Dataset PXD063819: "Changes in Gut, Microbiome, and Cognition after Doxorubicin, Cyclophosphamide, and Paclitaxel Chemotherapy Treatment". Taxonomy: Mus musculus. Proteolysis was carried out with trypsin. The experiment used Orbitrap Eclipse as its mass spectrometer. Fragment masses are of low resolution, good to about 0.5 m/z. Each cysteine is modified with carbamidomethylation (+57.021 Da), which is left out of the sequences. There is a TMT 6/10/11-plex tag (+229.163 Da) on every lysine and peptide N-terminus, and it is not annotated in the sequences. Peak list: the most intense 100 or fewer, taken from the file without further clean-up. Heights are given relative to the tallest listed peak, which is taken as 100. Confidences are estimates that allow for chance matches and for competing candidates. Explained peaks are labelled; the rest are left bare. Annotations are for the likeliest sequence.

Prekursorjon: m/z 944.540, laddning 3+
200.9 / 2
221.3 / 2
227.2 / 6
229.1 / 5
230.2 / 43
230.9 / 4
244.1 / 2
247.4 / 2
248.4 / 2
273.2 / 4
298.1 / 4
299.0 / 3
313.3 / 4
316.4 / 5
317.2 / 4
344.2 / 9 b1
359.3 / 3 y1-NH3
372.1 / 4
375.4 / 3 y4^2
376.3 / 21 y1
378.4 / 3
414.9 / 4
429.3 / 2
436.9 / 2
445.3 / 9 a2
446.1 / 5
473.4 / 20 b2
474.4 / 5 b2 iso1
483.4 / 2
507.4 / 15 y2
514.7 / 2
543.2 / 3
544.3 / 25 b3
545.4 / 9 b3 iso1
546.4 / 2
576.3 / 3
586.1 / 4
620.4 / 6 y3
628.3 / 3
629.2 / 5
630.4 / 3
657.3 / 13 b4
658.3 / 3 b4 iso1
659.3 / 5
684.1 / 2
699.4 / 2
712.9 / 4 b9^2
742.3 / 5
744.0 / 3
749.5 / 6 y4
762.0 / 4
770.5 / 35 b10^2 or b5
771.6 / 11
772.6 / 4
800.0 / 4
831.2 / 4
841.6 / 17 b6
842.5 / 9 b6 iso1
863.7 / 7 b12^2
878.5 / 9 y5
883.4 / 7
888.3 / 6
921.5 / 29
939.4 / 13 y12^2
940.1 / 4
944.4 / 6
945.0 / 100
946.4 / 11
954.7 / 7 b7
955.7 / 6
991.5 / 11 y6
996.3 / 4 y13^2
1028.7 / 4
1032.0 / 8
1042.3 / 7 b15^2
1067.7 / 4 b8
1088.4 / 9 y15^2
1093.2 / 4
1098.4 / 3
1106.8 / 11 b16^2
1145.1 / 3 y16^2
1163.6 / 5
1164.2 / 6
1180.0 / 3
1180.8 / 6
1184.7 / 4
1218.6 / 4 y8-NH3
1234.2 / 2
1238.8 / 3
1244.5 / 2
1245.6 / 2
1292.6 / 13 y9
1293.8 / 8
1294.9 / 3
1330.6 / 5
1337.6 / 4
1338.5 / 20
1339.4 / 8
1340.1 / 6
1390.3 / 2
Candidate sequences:
* NEALIALLKDGEDLEELMK (confident)
Calculated mass: 2830.5970 Da | Bond coverage: 16 of 18 | Source protein: Plastin-1 (Pls1, Q3V0K9) | Protein positions: 247-265 | Observed mass: 2830.598 Da | Order not shown by the fragments: I5-A6, G11-E12